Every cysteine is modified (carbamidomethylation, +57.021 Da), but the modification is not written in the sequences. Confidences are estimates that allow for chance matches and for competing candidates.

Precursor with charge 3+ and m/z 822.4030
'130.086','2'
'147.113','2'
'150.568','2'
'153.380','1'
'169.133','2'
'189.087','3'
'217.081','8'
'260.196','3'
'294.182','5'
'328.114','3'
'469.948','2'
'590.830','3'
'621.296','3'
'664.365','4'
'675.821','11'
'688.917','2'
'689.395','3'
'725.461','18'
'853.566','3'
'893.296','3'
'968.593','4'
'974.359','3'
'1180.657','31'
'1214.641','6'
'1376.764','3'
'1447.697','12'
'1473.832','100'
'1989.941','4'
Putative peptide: TDSSDEEEVPPVPDDKPPSAIIK
Reliability: likely
Could also be: TDSSDEEDLPPVPDDKPPSAIIK (unlikely)
Fragment assignments (best match):
  130.086 y1-NH3
  147.113 y1
  189.087 a2
  217.081 b2
  260.196 y2
  294.182 VPP internal
  328.114 PDD internal
  590.830 y11^2
  725.461 y7
  853.566 y8
  893.296 b8
  968.593 y9
  974.359 b9-H2O
  1180.657 y11
  1376.764 y13
  1473.832 y14

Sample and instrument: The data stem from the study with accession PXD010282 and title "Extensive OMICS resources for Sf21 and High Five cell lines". Species listed for the study: Spodoptera frugiperda and Trichoplusia ni. The enzyme used for digestion was trypsin. These are deconvoluted peaks, so an ion of higher charge, the precursor included, can appear at its 1+ m/z.